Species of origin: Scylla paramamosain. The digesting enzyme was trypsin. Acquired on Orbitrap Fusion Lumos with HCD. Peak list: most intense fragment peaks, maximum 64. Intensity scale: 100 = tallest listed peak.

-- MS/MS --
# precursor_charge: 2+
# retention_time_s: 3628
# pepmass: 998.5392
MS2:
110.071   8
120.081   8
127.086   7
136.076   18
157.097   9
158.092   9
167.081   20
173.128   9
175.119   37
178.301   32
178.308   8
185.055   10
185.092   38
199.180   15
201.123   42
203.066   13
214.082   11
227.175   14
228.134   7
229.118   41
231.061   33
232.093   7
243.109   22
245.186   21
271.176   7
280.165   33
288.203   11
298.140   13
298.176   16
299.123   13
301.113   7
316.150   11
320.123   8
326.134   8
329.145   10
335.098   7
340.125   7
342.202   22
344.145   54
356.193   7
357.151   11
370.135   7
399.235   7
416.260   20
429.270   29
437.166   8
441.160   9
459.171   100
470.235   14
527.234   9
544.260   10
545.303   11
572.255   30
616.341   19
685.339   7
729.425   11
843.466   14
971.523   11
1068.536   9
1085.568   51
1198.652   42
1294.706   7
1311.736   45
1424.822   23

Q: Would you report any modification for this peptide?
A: No, none.

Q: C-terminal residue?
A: R, arginine.

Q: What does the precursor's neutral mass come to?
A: 1995.064 Da, from (m/z − 1.00728) × 2.

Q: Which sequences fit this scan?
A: DDIDIILINQNIAEQIR (near certain)

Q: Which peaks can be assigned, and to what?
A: 158.09 -> y1-NH3; 175.12 -> y1; 199.18 -> int. II-CO; 201.12 -> int. DI-CO; 203.07 -> a2; 227.18 -> int. II; 228.13 -> int. IN; 229.12 -> int. DI; 231.06 -> b2; 243.11 -> int. NQ; 271.18 -> y2-NH3; 288.20 -> y2; 316.15 -> a3; 326.13 -> b3-H2O; 329.15 -> int. AEQ; 342.20 -> int. IDI; 344.15 -> b3; 356.19 -> int. INQ; 357.15 -> int. NQN; 399.24 -> y3-NH3; 416.26 -> y3; 441.16 -> b4-H2O; 459.17 -> b4; 470.24 -> int. INQN; 544.26 -> a5; 545.30 -> y4; 572.26 -> b5; 616.34 -> y5; 685.34 -> b6; 729.43 -> y6; 843.47 -> y7; 971.52 -> y8; 1068.54 -> y9-NH3; 1085.57 -> y9; 1198.65 -> y10; 1294.71 -> y11-NH3; 1311.74 -> y11; 1424.82 -> y12

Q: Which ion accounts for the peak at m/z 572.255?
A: m/z: 572.255 | Ion: b5 | Description: the first 5 residues (DDIDI), charge 1+